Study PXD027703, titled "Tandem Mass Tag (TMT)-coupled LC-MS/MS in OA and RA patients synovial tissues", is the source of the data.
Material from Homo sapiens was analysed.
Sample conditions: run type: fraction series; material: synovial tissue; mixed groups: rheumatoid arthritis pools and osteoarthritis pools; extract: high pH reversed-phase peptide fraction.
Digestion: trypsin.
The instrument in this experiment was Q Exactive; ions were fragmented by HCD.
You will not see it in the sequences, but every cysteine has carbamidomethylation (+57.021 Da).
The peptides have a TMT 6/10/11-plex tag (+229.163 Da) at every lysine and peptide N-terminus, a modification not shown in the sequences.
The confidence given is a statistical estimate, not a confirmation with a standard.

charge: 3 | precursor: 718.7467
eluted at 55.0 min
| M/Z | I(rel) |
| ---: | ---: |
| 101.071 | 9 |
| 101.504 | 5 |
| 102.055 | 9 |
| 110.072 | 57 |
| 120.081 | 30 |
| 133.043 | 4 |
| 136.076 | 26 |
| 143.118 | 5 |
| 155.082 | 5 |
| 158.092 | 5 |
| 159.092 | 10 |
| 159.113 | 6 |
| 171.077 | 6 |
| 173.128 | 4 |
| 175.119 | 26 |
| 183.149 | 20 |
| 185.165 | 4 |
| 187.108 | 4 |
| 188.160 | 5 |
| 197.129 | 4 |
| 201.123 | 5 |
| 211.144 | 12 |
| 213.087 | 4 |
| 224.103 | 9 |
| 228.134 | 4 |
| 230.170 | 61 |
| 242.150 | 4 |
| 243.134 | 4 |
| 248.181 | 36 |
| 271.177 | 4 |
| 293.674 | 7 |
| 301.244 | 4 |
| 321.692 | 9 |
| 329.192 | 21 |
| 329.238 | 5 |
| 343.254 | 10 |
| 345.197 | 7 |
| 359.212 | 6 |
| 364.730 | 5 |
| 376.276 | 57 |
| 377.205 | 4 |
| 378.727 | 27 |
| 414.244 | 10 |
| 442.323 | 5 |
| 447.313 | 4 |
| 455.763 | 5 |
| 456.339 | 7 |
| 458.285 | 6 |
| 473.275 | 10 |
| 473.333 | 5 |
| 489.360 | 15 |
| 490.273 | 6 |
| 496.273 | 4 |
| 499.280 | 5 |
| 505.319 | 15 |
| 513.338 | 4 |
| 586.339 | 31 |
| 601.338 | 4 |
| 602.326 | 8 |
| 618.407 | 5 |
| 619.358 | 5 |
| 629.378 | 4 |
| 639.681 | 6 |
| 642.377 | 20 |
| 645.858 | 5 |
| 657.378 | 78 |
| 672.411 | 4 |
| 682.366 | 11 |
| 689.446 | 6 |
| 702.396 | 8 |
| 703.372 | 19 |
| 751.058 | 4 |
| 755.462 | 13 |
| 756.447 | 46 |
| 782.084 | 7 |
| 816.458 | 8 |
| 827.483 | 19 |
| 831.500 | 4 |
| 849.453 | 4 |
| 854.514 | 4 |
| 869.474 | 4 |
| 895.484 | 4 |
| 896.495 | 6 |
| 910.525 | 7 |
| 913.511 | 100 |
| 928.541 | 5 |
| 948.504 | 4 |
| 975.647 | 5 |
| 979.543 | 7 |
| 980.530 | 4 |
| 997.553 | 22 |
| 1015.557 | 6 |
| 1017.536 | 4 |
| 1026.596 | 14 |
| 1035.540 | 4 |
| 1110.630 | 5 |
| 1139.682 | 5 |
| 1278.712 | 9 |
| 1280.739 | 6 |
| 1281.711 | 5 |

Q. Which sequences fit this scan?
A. DIQAVATSLLPLTEANLR
Reliability: 0.99

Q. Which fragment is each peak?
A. {"101.071": "imm Q", "102.055": "imm E", "158.092": "y1-NH3", "175.119": "y1", "230.170": "cleaved tag", "242.150": "internal-AVA", "271.177": "y2-NH3", "345.197": "b1", "458.285": "b2", "586.339": "b3", "602.326": "y5", "629.378": "a4", "657.378": "b4", "703.372": "y6", "756.447": "b5", "816.458": "y7", "827.483": "b6", "910.525": "b7-H2O", "913.511": "y8", "997.553": "b8-H2O", "1015.557": "b8", "1026.596": "y9", "1110.630": "b9-H2O", "1139.682": "y10"}